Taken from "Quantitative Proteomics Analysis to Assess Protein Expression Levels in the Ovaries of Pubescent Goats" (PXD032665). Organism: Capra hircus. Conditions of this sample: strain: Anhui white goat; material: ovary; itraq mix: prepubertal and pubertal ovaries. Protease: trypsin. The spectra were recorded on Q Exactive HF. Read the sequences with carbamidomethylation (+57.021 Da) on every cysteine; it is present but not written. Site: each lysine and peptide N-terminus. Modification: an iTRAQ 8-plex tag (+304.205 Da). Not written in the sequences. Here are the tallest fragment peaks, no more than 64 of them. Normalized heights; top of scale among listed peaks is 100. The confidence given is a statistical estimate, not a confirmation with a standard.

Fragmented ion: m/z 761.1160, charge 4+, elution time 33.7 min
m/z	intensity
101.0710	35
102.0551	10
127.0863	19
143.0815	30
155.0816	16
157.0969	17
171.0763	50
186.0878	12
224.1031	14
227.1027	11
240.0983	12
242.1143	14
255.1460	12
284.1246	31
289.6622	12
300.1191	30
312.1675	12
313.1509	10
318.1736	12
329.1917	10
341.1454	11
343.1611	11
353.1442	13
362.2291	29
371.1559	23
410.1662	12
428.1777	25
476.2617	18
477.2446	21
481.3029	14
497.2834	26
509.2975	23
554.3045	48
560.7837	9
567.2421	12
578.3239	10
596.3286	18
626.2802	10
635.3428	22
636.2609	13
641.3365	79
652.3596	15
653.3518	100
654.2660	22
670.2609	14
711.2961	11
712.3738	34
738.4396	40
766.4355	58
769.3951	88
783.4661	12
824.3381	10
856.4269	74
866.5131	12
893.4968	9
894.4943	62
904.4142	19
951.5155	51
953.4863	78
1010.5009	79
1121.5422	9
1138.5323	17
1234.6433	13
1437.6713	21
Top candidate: GFSGLQGP[+15.9949]P[+15.9949]GP[+15.9949]P[+15.9949]GSP[+15.9949]GEQGPSGASGPAGPR (75%); else anything else (25%)
Fragment annotation:
mz,ion
653.3518,b4
769.3951,y9
1010.5009,y12
641.3365,y7
953.4863,y11
856.4269,y10
894.4943,b6
766.4355,b5
951.5155,b7
171.0763,internal GP[+15.9949]
554.3045,y6
738.4396,a5
101.0710,Imm-Q
712.3738,y8
284.1246,internal GP[+15.9949]P[+15.9949]
300.1191,internal P[+15.9949]GE
143.0815,internal GP[+15.9949]-CO
362.2291,b1
497.2834,y5
428.1777,internal P[+15.9949]GEQ
371.1559,internal P[+15.9949]P[+15.9949]GS
509.2975,b2
635.3428,b4-H2O
477.2446,y11++
1437.6713,y16
904.4142,y20++
127.0863,internal GP-CO
596.3286,b3
1138.5323,y25++
155.0816,internal GP
224.1031,internal GPS-H2O
481.3029,a2
242.1143,internal GPS
1234.6433,b10
186.0878,internal QG
567.2421,internal P[+15.9949]P[+15.9949]GP[+15.9949]P[+15.9949]G
312.1675,y3-NH3
255.1460,y2-NH3
227.1027,internal P[+15.9949]P[+15.9949]
341.1454,internal GP[+15.9949]P[+15.9949]G
102.0551,Imm-E
329.1917,y3
578.3239,b3-H2O
313.1509,internal PSGA
1121.5422,y13-NH3
560.7837,y13-H2O++